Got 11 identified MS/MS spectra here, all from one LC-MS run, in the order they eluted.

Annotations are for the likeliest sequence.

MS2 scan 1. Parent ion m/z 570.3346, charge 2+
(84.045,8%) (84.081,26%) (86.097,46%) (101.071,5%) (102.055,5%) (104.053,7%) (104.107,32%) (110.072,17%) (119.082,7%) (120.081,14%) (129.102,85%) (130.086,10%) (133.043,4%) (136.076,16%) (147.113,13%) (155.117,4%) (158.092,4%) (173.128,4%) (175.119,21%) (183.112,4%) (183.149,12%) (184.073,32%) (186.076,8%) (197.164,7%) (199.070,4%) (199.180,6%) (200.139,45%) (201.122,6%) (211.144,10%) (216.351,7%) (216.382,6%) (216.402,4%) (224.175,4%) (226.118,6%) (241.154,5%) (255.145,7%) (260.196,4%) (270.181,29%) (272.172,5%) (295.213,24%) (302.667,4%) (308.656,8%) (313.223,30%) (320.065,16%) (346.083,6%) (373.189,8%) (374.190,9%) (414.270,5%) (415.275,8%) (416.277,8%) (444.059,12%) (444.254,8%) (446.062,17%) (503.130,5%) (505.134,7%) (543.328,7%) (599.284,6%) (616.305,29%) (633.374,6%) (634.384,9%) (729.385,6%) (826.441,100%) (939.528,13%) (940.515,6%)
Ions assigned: 175.12 -> y(1)+ +R; 616.31 -> y(5)+; 308.66 -> y(5)++; 729.39 -> y(6)+ +L; 826.44 -> y(7)+ +P; 939.53 -> y(8)+ +L; 200.14 -> b(2)+ +AK; 313.22 -> b(3)+ +L; 158.09 -> y(1)-NH3+; 599.28 -> y(5)-NH3+; 183.11 -> b(2)-NH3+; 295.21 -> b(3)-H2O+; 84.05 -> E-H2O immonium; 84.08 -> K-NH3 immonium; 86.10 -> L/I immonium; 101.07 -> Q immonium; 102.06 -> E immonium
Putative IDs: {"AKLPLPQSER isolated at M+1": 0.99}
Calculated mass: 1137.6506 Da
Bond coverage: 5 of 9

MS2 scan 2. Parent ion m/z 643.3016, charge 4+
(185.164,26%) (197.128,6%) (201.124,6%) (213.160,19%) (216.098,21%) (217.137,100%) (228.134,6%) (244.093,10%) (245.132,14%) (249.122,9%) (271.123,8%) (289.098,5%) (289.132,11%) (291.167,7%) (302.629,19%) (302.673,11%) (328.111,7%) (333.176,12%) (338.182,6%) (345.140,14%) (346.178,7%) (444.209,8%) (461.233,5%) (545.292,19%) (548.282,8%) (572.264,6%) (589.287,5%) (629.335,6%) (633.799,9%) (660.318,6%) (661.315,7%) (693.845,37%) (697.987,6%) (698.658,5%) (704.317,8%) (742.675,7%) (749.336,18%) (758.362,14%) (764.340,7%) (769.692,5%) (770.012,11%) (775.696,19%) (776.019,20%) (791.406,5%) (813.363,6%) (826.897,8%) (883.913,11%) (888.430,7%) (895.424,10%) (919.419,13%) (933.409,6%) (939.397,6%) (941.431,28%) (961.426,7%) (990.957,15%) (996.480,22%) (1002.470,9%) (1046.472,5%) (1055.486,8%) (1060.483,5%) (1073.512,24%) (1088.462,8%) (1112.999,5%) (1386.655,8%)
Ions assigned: 333.18 -> y(3)+ +GEK; 461.23 -> y(4)+ +Q; 589.29 -> y(5)+ +Q; 749.34 -> y(6)+ +C[Carbamidomethyl]; 919.42 -> y(8)+ +AV; 1386.66 -> y(12)+; 693.85 -> y(12)++; 758.36 -> y(13)++ +E; 826.90 -> y(14)++ +H; 883.91 -> y(15)++ +N; 941.43 -> y(16)++ +D; 1055.49 -> y(18)++ +EV; 775.70 -> y(20)+++ +TN; 245.13 -> b(2)+ +ML; 346.18 -> b(3)+ +T; 990.96 -> b(17)++; 444.21 -> y(4)-NH3+; 572.26 -> y(5)-NH3+; 1046.47 -> b(18)-NH3++; 217.14 -> a(2)+; 216.10 -> internal TN; 244.09 -> internal NE; 289.10 -> internal C[Carbamidomethyl]Q; 345.14 -> internal TNE
Putative IDs: {"MLTNEVDNHEPRVDAVC[Carbamidomethyl]QQGEK isolated at M+1": 0.95}
Calculated mass: 2568.1697 Da
Bond coverage: 13 of 21

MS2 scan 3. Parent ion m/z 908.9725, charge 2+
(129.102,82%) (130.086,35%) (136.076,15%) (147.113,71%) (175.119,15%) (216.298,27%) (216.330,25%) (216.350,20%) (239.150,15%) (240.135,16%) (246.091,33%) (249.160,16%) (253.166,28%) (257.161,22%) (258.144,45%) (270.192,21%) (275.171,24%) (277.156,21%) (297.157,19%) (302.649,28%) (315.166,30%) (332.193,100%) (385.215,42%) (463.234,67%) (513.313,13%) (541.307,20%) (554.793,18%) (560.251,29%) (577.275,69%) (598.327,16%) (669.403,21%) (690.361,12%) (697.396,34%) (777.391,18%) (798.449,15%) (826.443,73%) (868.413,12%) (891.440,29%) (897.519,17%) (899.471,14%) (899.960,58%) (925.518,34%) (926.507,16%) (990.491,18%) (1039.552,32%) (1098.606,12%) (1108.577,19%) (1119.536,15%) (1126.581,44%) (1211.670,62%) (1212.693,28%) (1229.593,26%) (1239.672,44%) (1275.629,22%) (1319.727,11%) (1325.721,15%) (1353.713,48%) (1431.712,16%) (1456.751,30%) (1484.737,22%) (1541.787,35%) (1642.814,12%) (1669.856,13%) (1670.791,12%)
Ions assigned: 147.11 -> y(1)+ +K; 275.17 -> y(2)+ +Q; 332.19 -> y(3)+ +G; 463.23 -> y(4)+ +M; 577.28 -> y(5)+ +N; 690.36 -> y(6)+ +I; 777.39 -> y(7)+ +S; 891.44 -> y(8)+ +N; 990.49 -> y(9)+ +V; 1119.54 -> y(10)+ +E; 1275.63 -> y(12)+ +GV; 1431.71 -> y(14)+ +GV; 270.19 -> b(2)+ +LR; 385.22 -> b(3)+ +D; 541.31 -> b(5)+ +GV; 598.33 -> b(6)+ +G; 697.40 -> b(7)+ +V; 826.44 -> b(8)+ +E; 925.52 -> b(9)+ +V; 1039.55 -> b(10)+ +N; 1126.58 -> b(11)+ +S; 1239.67 -> b(12)+ +I; 1353.71 -> b(13)+ +N; 1484.74 -> b(14)+ +M; 1541.79 -> b(15)+ +G; 1669.86 -> b(16)+ +Q; 129.10 -> y(1)-H2O+; 130.09 -> y(1)-NH3+; 257.16 -> y(2)-H2O+; 258.14 -> y(2)-NH3+; 315.17 -> y(3)-NH3+; 560.25 -> y(5)-NH3+; 253.17 -> b(2)-NH3+; 1108.58 -> b(11)-H2O+; 554.79 -> b(11)-H2O++; 513.31 -> a(5)+; 669.40 -> a(7)+; 798.45 -> a(8)+; 897.52 -> a(9)+; 1211.67 -> a(12)+; 1325.72 -> a(13)+; 1456.75 -> a(14)+; 899.47 -> precursor-H2O++; 899.96 -> precursor-NH3++; 246.09 -> internal NM
Putative IDs: {"LRDGVGVEVNSINMGQK isolated at M+1": 0.99}
Calculated mass: 1814.9309 Da
Bond coverage: 14 of 16

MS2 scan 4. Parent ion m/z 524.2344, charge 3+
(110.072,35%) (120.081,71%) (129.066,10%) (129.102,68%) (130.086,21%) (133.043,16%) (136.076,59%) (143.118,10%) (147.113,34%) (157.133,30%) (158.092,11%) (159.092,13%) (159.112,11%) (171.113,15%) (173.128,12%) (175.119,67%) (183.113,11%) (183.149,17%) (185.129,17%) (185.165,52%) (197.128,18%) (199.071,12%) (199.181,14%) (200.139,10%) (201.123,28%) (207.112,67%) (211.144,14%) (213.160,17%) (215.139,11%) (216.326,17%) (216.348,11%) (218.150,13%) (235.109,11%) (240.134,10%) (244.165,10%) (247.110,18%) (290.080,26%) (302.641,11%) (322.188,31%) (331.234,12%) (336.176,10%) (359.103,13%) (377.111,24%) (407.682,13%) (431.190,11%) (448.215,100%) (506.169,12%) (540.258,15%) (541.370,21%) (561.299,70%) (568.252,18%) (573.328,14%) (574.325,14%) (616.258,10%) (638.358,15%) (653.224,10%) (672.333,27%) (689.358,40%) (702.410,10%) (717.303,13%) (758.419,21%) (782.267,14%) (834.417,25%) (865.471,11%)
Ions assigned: 175.12 -> y(1)+ +R; 448.22 -> y(4)+ +GSE; 561.30 -> y(5)+ +I; 689.36 -> y(6)+ +Q; 290.08 -> b(2)+ +C[Carbamidomethyl]E; 377.11 -> b(3)+ +S; 653.22 -> b(5)+ +FE; 782.27 -> b(6)+ +E; 158.09 -> y(1)-NH3+; 431.19 -> y(4)-NH3+; 672.33 -> y(6)-NH3+; 336.18 -> y(6)-H2O++; 359.10 -> b(3)-H2O+; 506.17 -> b(4)-H2O+; 133.04 -> a(1)+; 120.08 -> F immonium
Putative IDs: {"C[Carbamidomethyl]ESFEEVQIGSER isolated at M+1": 0.99}
Calculated mass: 1568.6777 Da
Bond coverage: 8 of 12

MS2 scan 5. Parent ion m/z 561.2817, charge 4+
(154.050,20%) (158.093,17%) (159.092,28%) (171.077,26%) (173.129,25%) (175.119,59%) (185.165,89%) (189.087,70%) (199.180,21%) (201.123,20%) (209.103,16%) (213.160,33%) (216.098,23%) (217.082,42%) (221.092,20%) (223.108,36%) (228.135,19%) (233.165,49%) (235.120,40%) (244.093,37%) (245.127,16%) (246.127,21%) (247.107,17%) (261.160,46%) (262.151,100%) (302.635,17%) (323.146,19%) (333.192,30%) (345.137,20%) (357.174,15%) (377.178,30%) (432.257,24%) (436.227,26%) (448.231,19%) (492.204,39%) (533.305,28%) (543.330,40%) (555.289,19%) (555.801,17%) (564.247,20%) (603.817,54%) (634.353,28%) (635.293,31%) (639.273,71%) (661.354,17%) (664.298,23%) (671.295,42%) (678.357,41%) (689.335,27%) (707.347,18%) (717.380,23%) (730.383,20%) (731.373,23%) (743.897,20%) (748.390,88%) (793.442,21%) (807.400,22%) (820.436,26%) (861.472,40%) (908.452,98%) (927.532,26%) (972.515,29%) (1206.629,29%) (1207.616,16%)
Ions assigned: 333.19 -> y(2)+ +WK; 543.33 -> y(4)+ +PL; 972.52 -> y(8)+; 555.29 -> y(9)++ +H; 1206.63 -> y(10)+ +P; 603.82 -> y(10)++; 217.08 -> b(2)+ +SE; 345.14 -> b(3)+ +Q; 189.09 -> a(2)+; 159.09 -> W immonium
Putative IDs: {"SEQYGLNELPHDEGKPLWK isolated at M+2": 0.90}
Calculated mass: 2239.0909 Da
Bond coverage: 7 of 18

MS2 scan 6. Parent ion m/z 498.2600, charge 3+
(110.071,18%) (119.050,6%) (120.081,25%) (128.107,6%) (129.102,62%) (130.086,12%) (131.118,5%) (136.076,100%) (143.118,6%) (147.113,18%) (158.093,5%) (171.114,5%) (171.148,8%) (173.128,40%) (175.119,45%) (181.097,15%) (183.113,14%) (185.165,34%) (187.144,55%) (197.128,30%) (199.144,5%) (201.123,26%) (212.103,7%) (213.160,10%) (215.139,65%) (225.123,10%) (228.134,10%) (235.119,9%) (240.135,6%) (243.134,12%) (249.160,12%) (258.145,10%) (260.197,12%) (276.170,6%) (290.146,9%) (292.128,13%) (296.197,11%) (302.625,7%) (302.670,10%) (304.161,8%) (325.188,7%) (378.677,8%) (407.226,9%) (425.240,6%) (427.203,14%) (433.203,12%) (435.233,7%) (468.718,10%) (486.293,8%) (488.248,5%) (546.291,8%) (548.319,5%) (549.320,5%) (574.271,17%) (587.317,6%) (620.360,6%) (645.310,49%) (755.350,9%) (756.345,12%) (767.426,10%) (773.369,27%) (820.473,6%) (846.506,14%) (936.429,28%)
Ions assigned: 175.12 -> y(1)+ +R; 290.15 -> y(2)+ +D; 427.20 -> y(3)+ +H; 574.27 -> y(4)+ +F; 645.31 -> y(5)+ +A; 773.37 -> y(6)+ +Q; 936.43 -> y(7)+ +Y; 468.72 -> y(7)++; 243.13 -> b(2)+ +EL; 158.09 -> y(1)-NH3+; 755.35 -> y(6)-H2O+; 756.35 -> y(6)-NH3+; 378.68 -> y(6)-NH3++; 225.12 -> b(2)-H2O+; 425.24 -> b(4)-H2O+; 215.14 -> a(2)+; 173.13 -> internal VT-CO; 183.11 -> internal VT-H2O; 185.17 -> internal LV-CO; 201.12 -> internal VT; 213.16 -> internal LV; 292.13 -> internal YQ; 110.07 -> H immonium; 120.08 -> F immonium; 136.08 -> Y immonium
Putative IDs: {"ELVTLYQAFHDR isolated at M+1": 0.99}
Calculated mass: 1490.7518 Da
Bond coverage: 8 of 11

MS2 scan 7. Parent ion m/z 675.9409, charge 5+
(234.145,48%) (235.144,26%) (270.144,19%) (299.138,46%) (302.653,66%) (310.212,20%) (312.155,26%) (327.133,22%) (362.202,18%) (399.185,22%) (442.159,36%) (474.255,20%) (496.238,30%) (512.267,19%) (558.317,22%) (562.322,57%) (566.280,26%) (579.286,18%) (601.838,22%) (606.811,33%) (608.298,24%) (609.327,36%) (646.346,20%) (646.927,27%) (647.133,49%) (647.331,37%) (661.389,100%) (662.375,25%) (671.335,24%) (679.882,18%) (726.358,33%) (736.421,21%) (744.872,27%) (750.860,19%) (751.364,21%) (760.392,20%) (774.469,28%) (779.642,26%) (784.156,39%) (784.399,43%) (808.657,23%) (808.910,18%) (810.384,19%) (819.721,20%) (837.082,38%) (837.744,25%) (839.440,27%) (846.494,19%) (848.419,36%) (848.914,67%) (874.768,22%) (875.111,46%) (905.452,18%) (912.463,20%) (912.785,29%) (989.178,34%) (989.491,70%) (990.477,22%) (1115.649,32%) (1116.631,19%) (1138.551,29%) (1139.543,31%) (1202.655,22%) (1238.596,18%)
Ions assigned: 234.15 -> y(2)+ +SK; 362.20 -> y(3)+ +Q; 562.32 -> y(5)+ +SL; 661.39 -> y(6)+ +V; 774.47 -> y(7)+ +I; 606.81 -> y(11)++; 671.34 -> y(12)++ +E; 744.87 -> y(13)++ +F; 837.08 -> y(21)+++; 874.77 -> y(22)+++ +L; 912.46 -> y(23)+++ +I; 989.18 -> y(25)+++ +TE; 646.93 -> y(28)^5 +PPA; 905.45 -> b(24)+++; 270.14 -> internal PAT; 399.19 -> internal PATE; 496.24 -> internal PPATE; 609.33 -> internal PPATEI; 647.13 -> y(28)^5 isotope; 647.33 -> y(28)^5 2nd isotope
Putative IDs: {"SGPPATEILDESRYKELFEGEDHIVSLQSK isolated at M+1": 0.90}
Calculated mass: 3373.6678 Da
Bond coverage: 13 of 29

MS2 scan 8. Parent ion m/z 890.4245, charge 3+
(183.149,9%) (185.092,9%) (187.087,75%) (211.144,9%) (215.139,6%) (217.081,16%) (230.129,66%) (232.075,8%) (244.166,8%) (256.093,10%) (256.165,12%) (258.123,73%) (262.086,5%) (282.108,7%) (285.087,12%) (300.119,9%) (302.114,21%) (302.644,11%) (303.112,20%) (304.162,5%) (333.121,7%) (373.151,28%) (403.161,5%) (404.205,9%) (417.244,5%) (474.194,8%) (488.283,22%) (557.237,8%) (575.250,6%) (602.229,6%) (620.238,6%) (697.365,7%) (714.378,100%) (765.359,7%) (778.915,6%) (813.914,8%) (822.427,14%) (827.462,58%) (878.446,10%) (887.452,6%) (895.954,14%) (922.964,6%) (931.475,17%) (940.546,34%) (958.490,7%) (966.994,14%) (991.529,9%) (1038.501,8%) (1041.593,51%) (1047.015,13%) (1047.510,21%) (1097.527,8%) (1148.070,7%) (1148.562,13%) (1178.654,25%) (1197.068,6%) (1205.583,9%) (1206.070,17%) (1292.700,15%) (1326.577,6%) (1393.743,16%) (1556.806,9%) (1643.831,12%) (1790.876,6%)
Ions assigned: 304.16 -> y(2)+ +ER; 417.24 -> y(3)+ +L; 488.28 -> y(4)+ +A; 714.38 -> y(6)+ +PE; 827.46 -> y(7)+ +L; 940.55 -> y(8)+ +I; 1041.59 -> y(9)+ +T; 1178.65 -> y(10)+ +H; 1292.70 -> y(11)+ +N; 1393.74 -> y(12)+ +T; 697.37 -> y(12)++; 1556.81 -> y(13)+ +Y; 778.92 -> y(13)++; 1643.83 -> y(14)+ +S; 822.43 -> y(14)++; 1790.88 -> y(15)+ +F; 895.95 -> y(15)++; 931.48 -> y(16)++ +A; 966.99 -> y(17)++ +A; 1047.02 -> y(18)++ +C[Carbamidomethyl]; 1097.53 -> y(19)++ +T; 1148.07 -> y(20)++ +T; 1205.58 -> y(21)++ +D; 258.12 -> b(2)+ +AW; 373.15 -> b(3)+ +D; 474.19 -> b(4)+ +T; 575.25 -> b(5)+ +T; 813.91 -> y(14)-NH3++; 887.45 -> y(15)-NH3++; 922.96 -> y(16)-NH3++; 958.49 -> y(17)-NH3++; 1038.50 -> y(18)-NH3++; 1197.07 -> y(21)-NH3++; 557.24 -> b(5)-H2O+; 230.13 -> a(2)+; 183.15 -> internal LP-CO; 211.14 -> internal LP; 215.14 -> internal TI; 217.08 -> internal DT; 232.08 -> internal C[Carbamidomethyl]A; 262.09 -> internal TC[Carbamidomethyl]; 302.11 -> internal WD; 303.11 -> internal C[Carbamidomethyl]AA; 333.12 -> internal TC[Carbamidomethyl]A; 403.16 -> internal WDT; 1047.51 -> y(18)++ isotope; 1148.56 -> y(20)++ isotope
Putative IDs: {"AWDTTC[Carbamidomethyl]AAFSYTNHTILPEALER isolated at M+2": 0.99}
Calculated mass: 2666.2435 Da
Bond coverage: 19 of 22

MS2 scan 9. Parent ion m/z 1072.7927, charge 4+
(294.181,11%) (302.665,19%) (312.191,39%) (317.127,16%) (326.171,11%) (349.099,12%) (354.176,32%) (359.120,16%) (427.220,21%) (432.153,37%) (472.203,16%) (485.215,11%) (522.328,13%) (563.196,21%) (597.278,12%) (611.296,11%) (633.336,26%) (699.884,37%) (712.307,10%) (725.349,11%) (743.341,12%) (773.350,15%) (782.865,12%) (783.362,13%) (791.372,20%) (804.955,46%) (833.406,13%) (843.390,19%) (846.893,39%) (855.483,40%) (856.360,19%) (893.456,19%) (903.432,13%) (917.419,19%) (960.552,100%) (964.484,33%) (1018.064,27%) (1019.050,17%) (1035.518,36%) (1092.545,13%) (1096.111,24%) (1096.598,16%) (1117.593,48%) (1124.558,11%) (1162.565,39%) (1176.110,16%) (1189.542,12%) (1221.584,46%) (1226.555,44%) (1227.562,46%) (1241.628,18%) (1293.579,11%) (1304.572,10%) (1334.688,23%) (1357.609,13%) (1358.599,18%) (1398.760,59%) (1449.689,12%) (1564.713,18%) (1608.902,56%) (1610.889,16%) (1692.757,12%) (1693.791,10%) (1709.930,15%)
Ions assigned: 1117.59 -> y(9)+; 1398.76 -> y(12)+ +PAL; 699.88 -> y(12)++; 1608.90 -> y(14)+ +PL; 804.96 -> y(14)++; 1709.93 -> y(15)+ +T; 855.48 -> y(15)++; 960.55 -> y(17)++ +PI; 1018.06 -> y(18)++ +D; 1096.11 -> y(20)++ +GV; 1176.11 -> y(21)++ +C[Carbamidomethyl]; 1241.63 -> y(22)++ +M; 633.34 -> b(5)+; 893.46 -> b(7)+ +PY; 964.48 -> b(8)+ +A; 1035.52 -> b(9)+ +A; 1092.55 -> b(10)+ +G; 1221.58 -> b(11)+ +E; 611.30 -> b(11)++; 1334.69 -> b(12)+ +L; 1449.69 -> b(13)+ +D; 725.35 -> b(13)++; 1564.71 -> b(14)+ +D; 782.87 -> b(14)++; 1692.76 -> b(15)+ +Q; 846.89 -> b(15)++; 903.43 -> b(16)++ +I; 294.18 -> internal PIT-H2O; 312.19 -> internal PIT; 317.13 -> internal C[Carbamidomethyl]GV; 326.17 -> internal DPI; 349.10 -> internal MC[Carbamidomethyl]G; 359.12 -> internal DDQ; 427.22 -> internal DPIT; 432.15 -> internal C[Carbamidomethyl]GVD; 472.20 -> internal LDDQ; 522.33 -> internal PITPL; 783.36 -> b(14)++ isotope
Putative IDs: {"IFSERPYAAGELDDQIMC[Carbamidomethyl]GVDPITPLPALPKDEEMIKK isolated at M+1": 0.99}
Calculated mass: 4286.1313 Da
Bond coverage: 19 of 37

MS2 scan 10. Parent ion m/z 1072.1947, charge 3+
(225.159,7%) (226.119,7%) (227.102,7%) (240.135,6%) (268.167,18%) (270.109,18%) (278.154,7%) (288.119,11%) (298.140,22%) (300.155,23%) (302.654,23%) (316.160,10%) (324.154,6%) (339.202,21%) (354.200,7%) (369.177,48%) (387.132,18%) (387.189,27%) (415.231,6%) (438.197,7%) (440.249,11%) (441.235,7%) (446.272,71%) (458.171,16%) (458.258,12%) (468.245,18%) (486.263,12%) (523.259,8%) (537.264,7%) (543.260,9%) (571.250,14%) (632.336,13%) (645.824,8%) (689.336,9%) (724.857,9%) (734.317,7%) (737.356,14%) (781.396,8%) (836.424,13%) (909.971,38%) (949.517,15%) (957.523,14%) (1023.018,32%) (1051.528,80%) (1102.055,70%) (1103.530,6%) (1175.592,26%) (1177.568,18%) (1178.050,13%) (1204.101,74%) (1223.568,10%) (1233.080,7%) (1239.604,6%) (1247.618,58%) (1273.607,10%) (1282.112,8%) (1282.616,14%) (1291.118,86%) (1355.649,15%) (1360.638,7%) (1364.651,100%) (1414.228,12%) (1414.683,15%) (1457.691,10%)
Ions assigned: 446.27 -> y(4)+; 632.34 -> y(6)+ +AD; 645.82 -> y(11)++; 689.34 -> y(12)++ +S; 724.86 -> y(13)++ +A; 781.40 -> y(14)++ +L; 909.97 -> y(17)++ +GSL; 1023.02 -> y(19)++ +PE; 1051.53 -> y(20)++ +G; 1102.06 -> y(21)++ +T; 1175.59 -> y(22)++ +F; 1204.10 -> y(23)++ +G; 1247.62 -> y(24)++ +S; 1291.12 -> y(25)++ +S; 1364.65 -> y(26)++ +F; 1457.69 -> y(28)++ +SV; 300.16 -> b(3)+ +VAE; 387.19 -> b(4)+ +S; 486.26 -> b(5)+ +V; 1273.61 -> y(11)-NH3+; 1360.64 -> y(12)-NH3+; 1282.11 -> y(25)-H2O++; 1355.65 -> y(26)-H2O++; 369.18 -> b(4)-H2O+; 468.25 -> b(5)-H2O+; 1282.62 -> b(25)-H2O++; 458.26 -> a(5)+; 227.10 -> internal PE; 270.11 -> internal AES-H2O; 288.12 -> internal AES
Putative IDs: {"VAESVFSSGFTGPEGSLLASPERFEADTVAR isolated at M+1": 0.99}
Calculated mass: 3212.5626 Da
Bond coverage: 17 of 30

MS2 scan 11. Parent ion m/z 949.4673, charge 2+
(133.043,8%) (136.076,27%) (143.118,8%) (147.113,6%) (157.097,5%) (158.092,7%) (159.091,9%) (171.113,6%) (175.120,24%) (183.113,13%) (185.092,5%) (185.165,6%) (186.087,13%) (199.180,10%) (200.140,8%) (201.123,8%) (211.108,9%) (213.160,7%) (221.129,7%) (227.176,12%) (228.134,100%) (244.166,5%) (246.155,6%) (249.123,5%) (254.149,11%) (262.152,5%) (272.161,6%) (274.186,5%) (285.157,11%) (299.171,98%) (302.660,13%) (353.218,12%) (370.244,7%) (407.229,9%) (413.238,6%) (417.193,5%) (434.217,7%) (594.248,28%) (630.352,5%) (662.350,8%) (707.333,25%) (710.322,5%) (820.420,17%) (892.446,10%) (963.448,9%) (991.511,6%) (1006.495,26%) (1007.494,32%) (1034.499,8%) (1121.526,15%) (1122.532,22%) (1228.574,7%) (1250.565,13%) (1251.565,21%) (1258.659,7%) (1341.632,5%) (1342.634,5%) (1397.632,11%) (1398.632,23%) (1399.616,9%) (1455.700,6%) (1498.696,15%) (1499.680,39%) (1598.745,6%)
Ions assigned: 175.12 -> y(1)+ +R; 274.19 -> y(2)+ +V; 434.22 -> y(3)+ +C[Carbamidomethyl]; 594.25 -> y(4)+ +C[Carbamidomethyl]; 707.33 -> y(5)+ +I; 820.42 -> y(6)+ +L; 1006.50 -> y(7)+ +W; 1121.53 -> y(8)+ +D; 1250.57 -> y(9)+ +E; 1397.63 -> y(10)+ +F; 228.13 -> b(2)+ +LN; 299.17 -> b(3)+ +A; 158.09 -> y(1)-NH3+; 417.19 -> y(3)-NH3+; 211.11 -> b(2)-NH3+; 200.14 -> a(2)+; 143.12 -> internal AV-CO; 171.11 -> internal AV; 183.11 -> internal VT-H2O; 186.09 -> internal NA; 199.18 -> internal LI-CO; 201.12 -> internal VT; 221.13 -> internal TF-CO; 227.18 -> internal LI; 249.12 -> internal TF; 254.15 -> internal AVT-H2O; 272.16 -> internal AVT; 285.16 -> internal NAV; 133.04 -> C(cam) immonium; 159.09 -> W immonium; 1007.49 -> y(7)+ isotope; 1122.53 -> y(8)+ isotope; 1251.57 -> y(9)+ isotope; 1398.63 -> y(10)+ isotope
Putative IDs: {"LNAVTFEDWLIC[Carbamidomethyl]C[Carbamidomethyl]VR isolated at M+2": 0.99}
Calculated mass: 1894.9070 Da
Bond coverage: 12 of 14

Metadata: Sample species: Echinococcus multilocularis. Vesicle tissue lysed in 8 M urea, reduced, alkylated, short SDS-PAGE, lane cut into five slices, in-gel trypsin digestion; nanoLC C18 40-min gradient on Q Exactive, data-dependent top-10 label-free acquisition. Sample conditions: material: metacestode vesicle tissue; method: nanoLC C18, Q Exactive, data-dependent label-free. The peptides result from digestion with trypsin. Ions fragmented via HCD.